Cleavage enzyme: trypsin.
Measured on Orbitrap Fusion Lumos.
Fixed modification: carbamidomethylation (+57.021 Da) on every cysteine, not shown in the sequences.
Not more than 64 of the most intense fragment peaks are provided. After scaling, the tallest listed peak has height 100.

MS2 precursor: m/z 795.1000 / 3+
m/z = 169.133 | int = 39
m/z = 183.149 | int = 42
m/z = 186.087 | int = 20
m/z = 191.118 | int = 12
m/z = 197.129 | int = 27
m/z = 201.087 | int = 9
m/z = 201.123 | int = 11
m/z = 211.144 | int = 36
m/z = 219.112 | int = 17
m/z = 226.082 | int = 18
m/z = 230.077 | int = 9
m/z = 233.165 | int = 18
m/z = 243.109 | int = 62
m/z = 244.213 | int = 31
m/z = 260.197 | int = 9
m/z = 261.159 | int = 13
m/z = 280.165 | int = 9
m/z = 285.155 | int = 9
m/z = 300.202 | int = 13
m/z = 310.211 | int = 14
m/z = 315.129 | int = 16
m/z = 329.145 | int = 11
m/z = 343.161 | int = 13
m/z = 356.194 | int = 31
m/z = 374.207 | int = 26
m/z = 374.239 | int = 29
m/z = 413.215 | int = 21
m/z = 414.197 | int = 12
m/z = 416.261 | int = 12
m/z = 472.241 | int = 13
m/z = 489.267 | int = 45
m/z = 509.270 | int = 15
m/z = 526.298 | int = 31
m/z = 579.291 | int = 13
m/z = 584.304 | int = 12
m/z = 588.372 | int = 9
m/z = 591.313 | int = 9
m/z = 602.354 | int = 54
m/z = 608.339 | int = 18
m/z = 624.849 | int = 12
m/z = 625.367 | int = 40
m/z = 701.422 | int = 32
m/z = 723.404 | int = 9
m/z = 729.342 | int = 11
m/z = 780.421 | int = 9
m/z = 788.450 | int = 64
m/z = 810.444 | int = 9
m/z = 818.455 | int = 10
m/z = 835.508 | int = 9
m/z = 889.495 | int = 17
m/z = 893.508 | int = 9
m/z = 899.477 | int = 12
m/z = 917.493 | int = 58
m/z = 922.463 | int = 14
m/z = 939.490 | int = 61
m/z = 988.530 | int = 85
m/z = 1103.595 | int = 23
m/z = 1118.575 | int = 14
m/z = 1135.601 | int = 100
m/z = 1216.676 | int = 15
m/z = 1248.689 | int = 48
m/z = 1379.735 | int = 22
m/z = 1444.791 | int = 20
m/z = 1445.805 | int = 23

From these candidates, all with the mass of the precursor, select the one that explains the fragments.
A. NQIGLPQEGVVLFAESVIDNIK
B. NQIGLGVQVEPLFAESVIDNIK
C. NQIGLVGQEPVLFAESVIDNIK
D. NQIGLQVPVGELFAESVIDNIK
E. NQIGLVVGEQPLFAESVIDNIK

C: NQIGLVGQEPVLFAESVIDNIK.

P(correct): 99%
Explained peaks:
260.197 y2
374.239 y3
489.267 y4
602.354 y5
701.422 y6
788.450 y7
917.493 y8
988.530 y9
624.849 y11(2+)
1444.791 y13
243.109 b2
356.194 b3
413.215 b4
526.298 b5
625.367 b6
810.444 b8
939.490 b9
1135.601 b11
1248.689 b12
472.241 y4-17
899.477 y8-18
226.082 b2-17
509.270 b5-17
608.339 b6-17
922.463 b9-17
1118.575 b11-17
169.133 PV-28 internal
186.087 GQ internal
191.118 FA-28 internal
197.129 PV internal
201.087 AE internal
219.112 FA internal
230.077 DN internal
233.165 LF-28 internal
261.159 LF internal
285.155 VGQ internal
310.211 PVL internal
315.129 GQE internal
343.161 IDN internal
414.197 VGQE internal
1445.805 y13 13C